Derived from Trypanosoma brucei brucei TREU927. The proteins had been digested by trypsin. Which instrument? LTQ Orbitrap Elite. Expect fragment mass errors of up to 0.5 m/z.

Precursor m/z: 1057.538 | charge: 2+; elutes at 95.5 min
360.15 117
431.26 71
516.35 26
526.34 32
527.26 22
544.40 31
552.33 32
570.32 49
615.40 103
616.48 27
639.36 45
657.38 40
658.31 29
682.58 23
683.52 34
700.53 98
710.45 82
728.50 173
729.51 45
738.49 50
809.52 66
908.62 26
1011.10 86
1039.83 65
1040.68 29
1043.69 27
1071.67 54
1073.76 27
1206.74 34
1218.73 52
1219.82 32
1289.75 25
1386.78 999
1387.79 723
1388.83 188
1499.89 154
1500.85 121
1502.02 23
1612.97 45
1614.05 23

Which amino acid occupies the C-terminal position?
That is arginine (R).

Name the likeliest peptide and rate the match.
APFDALLPAFYVAADEFTR
Chance of being right: 99%
Next best: n/a

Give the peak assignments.
431.26 -> b4, 552.33 -> y4, 615.40 -> b6, 616.48 -> b6 isotope, 700.53 -> a7, 710.45 -> b7-H2O, 728.50 -> b7, 729.51 -> b7 isotope, 738.49 -> y6, 809.52 -> y7, 908.62 -> y8, 1043.69 -> b10, 1071.67 -> y9, 1206.74 -> b11, 1218.73 -> y10, 1219.82 -> y10 isotope, 1289.75 -> y11, 1386.78 -> y12, 1387.79 -> y12 isotope, 1499.89 -> y13, 1500.85 -> y13 isotope, 1612.97 -> y14, 1614.05 -> y14 isotope